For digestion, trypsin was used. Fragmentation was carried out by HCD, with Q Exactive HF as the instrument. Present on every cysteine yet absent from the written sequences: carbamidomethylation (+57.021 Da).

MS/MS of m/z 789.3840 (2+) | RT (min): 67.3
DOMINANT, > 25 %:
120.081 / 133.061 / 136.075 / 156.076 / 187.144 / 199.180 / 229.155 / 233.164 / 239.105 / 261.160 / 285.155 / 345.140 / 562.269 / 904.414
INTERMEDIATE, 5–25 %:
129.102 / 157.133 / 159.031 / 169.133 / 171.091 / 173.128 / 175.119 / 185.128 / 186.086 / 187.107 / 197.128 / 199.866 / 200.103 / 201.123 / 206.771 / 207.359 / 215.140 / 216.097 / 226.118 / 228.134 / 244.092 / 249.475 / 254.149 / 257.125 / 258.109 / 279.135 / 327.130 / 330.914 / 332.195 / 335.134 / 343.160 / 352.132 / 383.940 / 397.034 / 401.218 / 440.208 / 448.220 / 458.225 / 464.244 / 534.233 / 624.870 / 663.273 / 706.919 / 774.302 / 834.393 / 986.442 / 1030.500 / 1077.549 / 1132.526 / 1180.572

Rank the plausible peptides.
FLANEVLQENYTH
Chance of being right: 99%

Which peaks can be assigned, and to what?
156.076 y1, 257.125 y2, 534.233 y4, 663.273 y5, 904.414 y7, 1132.526 y9, 261.160 b2, 332.195 b3, 774.302 y6-NH3, 233.164 a2, 343.160 int. NEV, 120.081 Imm-F, 136.075 Imm-Y

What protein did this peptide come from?
Wee1-like protein kinase (WEE1, P30291), residues 482 to 494.